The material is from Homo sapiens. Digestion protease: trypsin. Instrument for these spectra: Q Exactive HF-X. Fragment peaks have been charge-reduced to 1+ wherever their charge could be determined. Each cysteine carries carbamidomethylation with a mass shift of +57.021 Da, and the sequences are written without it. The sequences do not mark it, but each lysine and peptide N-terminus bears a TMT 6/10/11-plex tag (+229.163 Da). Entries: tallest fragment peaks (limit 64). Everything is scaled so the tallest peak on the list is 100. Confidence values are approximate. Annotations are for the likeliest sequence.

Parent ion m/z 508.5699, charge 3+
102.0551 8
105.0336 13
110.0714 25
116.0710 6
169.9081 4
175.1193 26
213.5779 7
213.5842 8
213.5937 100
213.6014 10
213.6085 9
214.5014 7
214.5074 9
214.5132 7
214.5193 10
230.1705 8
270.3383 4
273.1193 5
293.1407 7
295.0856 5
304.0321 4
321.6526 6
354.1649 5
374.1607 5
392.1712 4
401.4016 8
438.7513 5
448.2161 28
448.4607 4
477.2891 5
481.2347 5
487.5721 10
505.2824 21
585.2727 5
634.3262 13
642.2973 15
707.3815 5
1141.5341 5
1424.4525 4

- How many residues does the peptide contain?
  Its length is 12 residues.

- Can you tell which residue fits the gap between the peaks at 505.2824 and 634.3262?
  They sit 129.0438 apart, and that matches glutamate (E) (residue mass 129.0426).

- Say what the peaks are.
  175.1193 y1, 448.2161 y4, 585.2727 y5, 293.1407 y5++, 642.2973 y6, 321.6526 y6++, 505.2824 b3, 634.3262 b4, 273.1193 y2-NH3, 477.2891 a3, 102.0551 imm. E, 110.0714 imm. H, 230.1705 cleaved tag

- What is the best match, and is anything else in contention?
  STSETM[Oxidation]GHSADR
Assignment confidence: confident, 99%
Next best: none found

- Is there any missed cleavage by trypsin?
  Missed cleavages: none.

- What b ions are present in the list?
  b3 and b4.

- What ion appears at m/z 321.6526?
  It is y6++ at m/z 321.6526: the last 6 residues (GHSADR), charge 2+.